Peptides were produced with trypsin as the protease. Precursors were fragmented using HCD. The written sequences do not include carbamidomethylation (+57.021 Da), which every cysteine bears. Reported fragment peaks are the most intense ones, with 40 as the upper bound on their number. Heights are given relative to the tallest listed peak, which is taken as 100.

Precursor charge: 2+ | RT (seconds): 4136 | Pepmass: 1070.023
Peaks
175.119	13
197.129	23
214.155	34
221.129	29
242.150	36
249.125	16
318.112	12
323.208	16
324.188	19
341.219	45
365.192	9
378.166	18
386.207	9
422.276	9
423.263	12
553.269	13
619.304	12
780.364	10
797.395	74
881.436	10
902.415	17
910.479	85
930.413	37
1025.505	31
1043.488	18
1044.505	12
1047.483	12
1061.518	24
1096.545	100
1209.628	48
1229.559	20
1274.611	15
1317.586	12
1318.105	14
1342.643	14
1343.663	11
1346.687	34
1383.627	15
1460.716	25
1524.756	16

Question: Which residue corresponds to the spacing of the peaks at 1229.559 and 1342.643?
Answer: Difference 113.084, in line with leucine or isoleucine (L/I) (residue mass 113.084).

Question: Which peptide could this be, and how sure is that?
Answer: TFEMGLNHIADLPFSQYR, 0.99

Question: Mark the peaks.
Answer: 175.119 is y1+; 221.129 is a2+; 249.125 is b2+; 318.112 is internal EMG; 365.192 is internal LNH; 378.166 is b3+; 553.269 is y4+; 780.364 is y6-NH3+; 797.395 is y6+; 881.436 is y15++; 902.415 is a8+; 910.479 is y7+; 930.413 is b8+; 1025.505 is y8+; 1043.488 is b9+; 1061.518 is prec-NH3++; 1096.545 is y9+; 1209.628 is y10+; 1229.559 is b11+; 1342.643 is b12+; 1346.687 is y11+; 1460.716 is y12+

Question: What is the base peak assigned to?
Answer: The ion y9+ gives the peak at m/z 1096.545; it corresponds to the last 9 residues (ADLPFSQYR), charge 1+.

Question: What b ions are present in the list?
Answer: b2, b3, b8, b9, b11 and b12.

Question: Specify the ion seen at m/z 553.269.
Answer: For m/z 553.269, the assignment is y4+: the last 4 residues (SQYR), charge 1+.